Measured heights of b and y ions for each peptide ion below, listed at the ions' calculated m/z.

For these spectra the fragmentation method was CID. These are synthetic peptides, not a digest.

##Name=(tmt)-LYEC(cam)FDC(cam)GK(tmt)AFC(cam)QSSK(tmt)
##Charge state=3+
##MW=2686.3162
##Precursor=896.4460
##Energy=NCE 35
ProductMz  Abund  label
343.254  8  b1
376.276  4  y1
463.308  5  y2
506.318  6  b2
550.340  7  y3
635.360  11  b3
678.398  7  y4
707.400  3  y8++
735.911  7  y9++
795.391  5  b4
816.402  100  b9++
838.429  17  y5
851.920  10  b10++
873.439  8  y11++
925.455  10  b11++
942.459  3  b5
946.974  7  y12++
985.497  14  y6
1005.470  5  b12++
1026.989  22  y13++
1056.535  15  y7
1057.486  47  b6
1069.499  9  b13++
1091.510  12  y14++
1113.015  2  b14++
1156.531  4  b15++
1173.042  35  y15++
1217.517  3  b7
1274.538  2  b8
1630.845  2  y10
1631.796  1  b9
//

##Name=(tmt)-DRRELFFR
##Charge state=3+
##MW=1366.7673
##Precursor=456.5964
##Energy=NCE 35
ProductMz  Abund  label
175.119  4  y1
329.203  12  b3++
345.197  56  b1
393.725  2  b4++
434.245  16  y6++
450.267  6  b5++
501.298  2  b2
512.296  100  y7++
523.801  2  b6++
582.340  5  y4
597.335  14  b7++
711.382  8  y5
867.484  1  y6
//

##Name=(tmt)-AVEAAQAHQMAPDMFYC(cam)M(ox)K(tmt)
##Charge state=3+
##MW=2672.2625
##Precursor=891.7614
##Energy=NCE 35
ProductMz  Abund  label
301.207  2  b1
376.276  7  y1
400.276  2  b2
523.311  2  y2
529.318  5  b3
600.355  5  b4
620.274  6  y7++
633.827  28  b10++
669.345  6  b11++
671.393  28  b5
683.342  5  y3
717.872  2  b12++
769.839  2  y10++
775.385  11  b13++
799.451  8  b6
833.869  4  y11++
840.905  2  b14++
846.405  10  y4
870.488  100  b7
902.398  3  y12++
914.440  5  b15++
937.917  3  y13++
993.474  7  y5
995.971  4  b16++
1007.547  7  b8
1037.464  1  y15++
1072.983  2  y16++
1124.514  6  y6
1135.606  2  b9
1149.504  3  b18++
1187.038  1  y18++
1239.541  2  y7
1266.646  2  b10
1336.594  37  y8
1337.683  22  b11
1407.631  10  y9
1538.671  7  y10
1666.730  1  y11
//

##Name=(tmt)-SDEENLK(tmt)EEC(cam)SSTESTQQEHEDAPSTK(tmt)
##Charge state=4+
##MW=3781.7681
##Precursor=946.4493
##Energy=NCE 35
ProductMz  Abund  label
376.276  4  y1
432.229  7  b2
477.323  4  y2
557.291  7  y8++
561.272  3  b3
564.355  4  y3
637.853  8  b7++
639.639  1  y15+++
661.408  60  y4
685.841  3  y10++
690.314  4  b4
702.375  8  b8++
732.445  34  y5
749.870  1  y11++
751.004  1  y18+++
766.896  9  b9++
800.394  2  y12++
804.357  3  b5
837.033  1  y20+++
843.910  5  y13++
846.911  4  b10++
847.472  28  y6
890.427  7  b11++
908.432  4  y14++
917.441  4  b6
933.943  4  b12++
936.427  5  b20+++
956.119  1  y21+++
958.955  4  y15++
976.515  14  y7
979.442  36  b21+++
984.467  3  b13++
993.813  3  y22+++
1002.471  2  y16++
1017.784  100  b22+++
1031.828  7  y23+++
1041.463  88  b23+++
1045.987  3  y17++
1048.988  20  b14++
1074.842  6  y24+++
1092.504  6  b15++
1102.825  3  b25+++
1113.574  8  y8
1117.856  6  y25+++
1126.003  4  y18++
1136.507  1  b26+++
1143.028  5  b16++
1156.198  2  y26+++
1190.524  2  y19++
1207.057  14  b17++
1242.616  2  y9
1255.045  1  y20++
1271.087  14  b18++
1274.699  2  b7
1335.608  32  b19++
1370.675  1  y10
1403.742  1  b8
1526.172  2  b22++
1733.794  1  y26++
//

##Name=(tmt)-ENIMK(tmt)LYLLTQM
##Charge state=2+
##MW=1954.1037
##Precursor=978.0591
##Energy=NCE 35
ProductMz  Abund  label
359.213  3  b1
379.165  3  y3
473.256  5  b2
492.249  1  y4
586.340  4  b3
594.365  19  b6++
605.333  1  y5
675.896  54  b7++
717.380  5  b4
732.438  98  b8++
768.396  2  y6
788.980  100  b9++
798.956  1  y11++
839.504  61  b10++
881.480  5  y7
903.534  70  b11++
1074.638  8  b5
1187.722  9  b6
1238.738  4  y8
1350.786  10  b7
1369.778  4  y9
1463.870  9  b8
1576.954  8  b9
1596.906  3  y11
1678.001  1  b10
//

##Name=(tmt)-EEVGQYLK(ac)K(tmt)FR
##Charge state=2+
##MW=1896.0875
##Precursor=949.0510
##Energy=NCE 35
ProductMz  Abund  label
322.187  5  y2
359.213  34  b1
488.255  87  b2
563.353  2  y6++
587.324  39  b3
627.382  4  y7++
644.345  21  b4
655.893  10  y8++
679.445  25  y3
705.427  52  y9++
769.948  68  y10++
772.404  47  b5
788.461  50  b9++
849.551  37  y4
861.995  40  b10++
935.467  17  b6
962.635  28  y5
1048.551  27  b7
1125.698  48  y6
1218.657  25  b8
1253.757  20  y7
1310.778  100  y8
1409.847  52  y9
1538.889  34  y10
1575.915  13  b9
1722.983  31  b10
//

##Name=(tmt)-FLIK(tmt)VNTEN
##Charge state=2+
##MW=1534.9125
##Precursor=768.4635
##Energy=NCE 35
ProductMz  Abund  label
377.239  25  b1
467.264  5  y6++
480.836  44  b4++
490.323  30  b2
530.370  36  b5++
576.262  2  y5
587.392  60  b6++
603.407  25  b3
637.915  29  b7++
702.437  100  b8++
933.520  26  y6
960.665  11  b4
1046.604  19  y7
1059.733  9  b5
1159.688  17  y8
1173.776  4  b6
//

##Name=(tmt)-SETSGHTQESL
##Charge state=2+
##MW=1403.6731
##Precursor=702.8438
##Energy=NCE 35
ProductMz  Abund  label
348.177  1  y3
414.706  6  b6++
446.245  4  b2
465.230  10  b7++
476.235  3  y4
529.259  27  b8++
547.292  3  b3
577.283  6  y5
593.781  100  b9++
634.325  3  b4
637.297  60  b10++
691.346  7  b5
714.342  1  y6
828.405  24  b6
858.395  2  y8
929.453  13  b7
959.443  2  y9
1057.511  1  b8
//